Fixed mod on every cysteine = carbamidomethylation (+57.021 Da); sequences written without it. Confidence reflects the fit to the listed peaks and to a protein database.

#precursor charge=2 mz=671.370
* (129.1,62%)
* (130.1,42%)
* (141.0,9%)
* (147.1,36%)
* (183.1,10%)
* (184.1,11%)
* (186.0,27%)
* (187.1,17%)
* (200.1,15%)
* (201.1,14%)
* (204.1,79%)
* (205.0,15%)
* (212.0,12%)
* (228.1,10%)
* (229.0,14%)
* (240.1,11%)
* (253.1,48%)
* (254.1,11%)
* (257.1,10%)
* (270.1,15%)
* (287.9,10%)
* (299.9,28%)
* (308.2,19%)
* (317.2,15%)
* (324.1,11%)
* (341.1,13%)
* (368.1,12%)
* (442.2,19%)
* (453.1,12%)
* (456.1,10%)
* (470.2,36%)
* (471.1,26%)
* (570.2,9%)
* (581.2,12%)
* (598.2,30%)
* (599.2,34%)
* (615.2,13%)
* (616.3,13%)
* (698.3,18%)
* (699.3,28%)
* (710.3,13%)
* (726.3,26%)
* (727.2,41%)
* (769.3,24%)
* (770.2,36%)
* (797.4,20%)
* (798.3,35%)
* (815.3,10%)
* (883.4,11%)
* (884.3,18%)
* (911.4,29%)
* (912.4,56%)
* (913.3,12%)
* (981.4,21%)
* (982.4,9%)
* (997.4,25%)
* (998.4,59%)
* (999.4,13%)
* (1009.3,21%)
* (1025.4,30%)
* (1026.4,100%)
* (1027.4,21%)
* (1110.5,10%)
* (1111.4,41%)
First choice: LRAEQQANNIGK [confident]
Modified residues: none; Monoisotopic mass: 1340.7161 Da; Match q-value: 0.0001
Peaks accounted for:
147.1,y1 +K
204.1,y2 +G
317.2,y3 +I
616.3,y6 +ANN
270.1,b2 +LR
341.1,b3 +A
470.2,b4 +E
598.2,b5 +Q
726.3,b6 +Q
797.4,b7 +A
911.4,b8 +N
1025.4,b9 +N
129.1,y1-H2O
186.0,y2-H2O
253.1,b2-NH3
324.1,b3-NH3
453.1,b4-NH3
581.2,b5-NH3
442.2,a4
570.2,a5
698.3,a6
883.4,a8
1110.5,a10

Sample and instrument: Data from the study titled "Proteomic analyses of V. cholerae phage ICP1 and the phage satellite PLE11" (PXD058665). Organisms in this study: Vibrio cholerae O1 biovar El Tor str. N16961 and Vibrio phage ICP1_2006_E. Conditions of this sample: strain: ICP1_2006_Dha_E deltaCRISPR deltacas2-3; material: purified ICP1 virions; genotype: PLE-negative host; treatment: infection with ICP1_2006_Dha_E deltaCRISPR deltacas2-3 at MOI 2.5. Proteolysis: trypsin. The measurements used Orbitrap Fusion Lumos as the mass spectrometer and HCD for fragmentation. Fragment m/z values are accurate only to about 0.5.